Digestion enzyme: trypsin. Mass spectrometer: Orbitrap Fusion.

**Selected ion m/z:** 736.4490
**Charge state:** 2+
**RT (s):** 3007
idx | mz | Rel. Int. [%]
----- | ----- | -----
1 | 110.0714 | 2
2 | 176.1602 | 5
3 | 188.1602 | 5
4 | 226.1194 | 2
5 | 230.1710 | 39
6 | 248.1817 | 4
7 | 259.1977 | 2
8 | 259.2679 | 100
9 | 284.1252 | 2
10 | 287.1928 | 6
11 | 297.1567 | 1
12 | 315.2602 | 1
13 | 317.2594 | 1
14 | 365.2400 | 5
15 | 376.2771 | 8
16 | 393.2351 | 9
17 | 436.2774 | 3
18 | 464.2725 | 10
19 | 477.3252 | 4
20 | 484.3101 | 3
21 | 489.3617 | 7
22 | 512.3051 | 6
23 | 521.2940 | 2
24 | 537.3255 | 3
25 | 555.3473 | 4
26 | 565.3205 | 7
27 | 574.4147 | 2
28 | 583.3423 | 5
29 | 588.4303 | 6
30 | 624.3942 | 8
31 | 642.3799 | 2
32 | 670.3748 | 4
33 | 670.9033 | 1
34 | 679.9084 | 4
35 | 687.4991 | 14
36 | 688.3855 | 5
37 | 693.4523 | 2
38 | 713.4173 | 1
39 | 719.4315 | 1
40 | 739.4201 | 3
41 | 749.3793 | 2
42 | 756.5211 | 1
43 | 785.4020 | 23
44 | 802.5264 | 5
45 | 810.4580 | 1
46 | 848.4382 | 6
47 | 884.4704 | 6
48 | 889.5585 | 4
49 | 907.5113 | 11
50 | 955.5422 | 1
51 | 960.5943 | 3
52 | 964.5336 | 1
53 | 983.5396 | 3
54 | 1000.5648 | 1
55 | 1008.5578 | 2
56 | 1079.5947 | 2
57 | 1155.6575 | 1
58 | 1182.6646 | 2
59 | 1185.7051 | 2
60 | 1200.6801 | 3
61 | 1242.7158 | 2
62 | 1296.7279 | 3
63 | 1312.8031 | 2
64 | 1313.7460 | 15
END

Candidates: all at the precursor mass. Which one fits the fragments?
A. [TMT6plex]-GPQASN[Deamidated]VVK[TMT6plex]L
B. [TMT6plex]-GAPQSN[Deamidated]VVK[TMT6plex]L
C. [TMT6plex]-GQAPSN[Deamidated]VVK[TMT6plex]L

(A)
b and y ions matched to peaks: 15 for A, 13 for B and 13 for C.

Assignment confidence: 0.99
Fragment annotation: 230.1710 -> cleaved tag | 785.4020 -> b6 | 687.4991 -> y4 | 489.3617 -> y2 | 588.4303 -> y3 | 512.3051 -> b3 | 884.4704 -> b7 | 287.1928 -> b1 | 583.3423 -> b4 | 802.5264 -> y5 | 670.3748 -> b5 | 889.5585 -> y6 | 555.3473 -> a4 | 484.3101 -> a3 | 983.5396 -> b8 | 436.2774 -> y6-H2O++ | 960.5943 -> y7 | 1185.7051 -> y9 | 259.1977 -> a1 | 642.3799 -> a5 | 670.9033 -> b9++ | 955.5422 -> a8 | 297.1567 -> internal PQA